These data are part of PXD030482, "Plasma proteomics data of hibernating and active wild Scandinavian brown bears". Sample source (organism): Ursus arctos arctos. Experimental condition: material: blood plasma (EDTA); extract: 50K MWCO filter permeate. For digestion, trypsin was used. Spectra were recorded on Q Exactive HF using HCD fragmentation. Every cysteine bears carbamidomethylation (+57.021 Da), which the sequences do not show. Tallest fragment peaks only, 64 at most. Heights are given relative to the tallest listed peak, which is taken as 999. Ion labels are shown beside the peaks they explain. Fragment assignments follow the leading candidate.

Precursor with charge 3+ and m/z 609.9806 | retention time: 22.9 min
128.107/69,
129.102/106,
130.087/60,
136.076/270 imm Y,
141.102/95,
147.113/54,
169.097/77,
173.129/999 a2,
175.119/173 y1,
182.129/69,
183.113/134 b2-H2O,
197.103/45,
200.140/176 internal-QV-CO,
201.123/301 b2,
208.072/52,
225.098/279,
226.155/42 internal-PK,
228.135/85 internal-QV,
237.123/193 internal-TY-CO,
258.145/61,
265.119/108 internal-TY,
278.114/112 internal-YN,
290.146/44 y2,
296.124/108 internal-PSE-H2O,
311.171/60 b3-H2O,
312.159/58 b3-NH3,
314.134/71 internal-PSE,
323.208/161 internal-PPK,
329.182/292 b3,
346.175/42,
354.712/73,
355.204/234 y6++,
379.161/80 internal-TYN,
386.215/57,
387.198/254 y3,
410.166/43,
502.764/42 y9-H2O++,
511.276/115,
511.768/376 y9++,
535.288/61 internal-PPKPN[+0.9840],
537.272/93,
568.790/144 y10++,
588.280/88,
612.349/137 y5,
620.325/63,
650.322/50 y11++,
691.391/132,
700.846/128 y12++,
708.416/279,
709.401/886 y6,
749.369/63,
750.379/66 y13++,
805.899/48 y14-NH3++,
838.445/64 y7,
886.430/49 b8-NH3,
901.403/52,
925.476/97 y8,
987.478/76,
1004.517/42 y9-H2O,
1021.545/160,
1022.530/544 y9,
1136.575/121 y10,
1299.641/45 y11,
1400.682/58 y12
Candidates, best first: {"SIQVTYNPSEPPKPN[+0.9840]R": "98%"}
Mods: deamidation on N15
Monoisotopic mass: 1826.9163 Da
Precursor mass error: +2.0 ppm
Bonds covered: 13 of 15
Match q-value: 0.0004
Order not shown by the fragments: S1-I2, P12-K13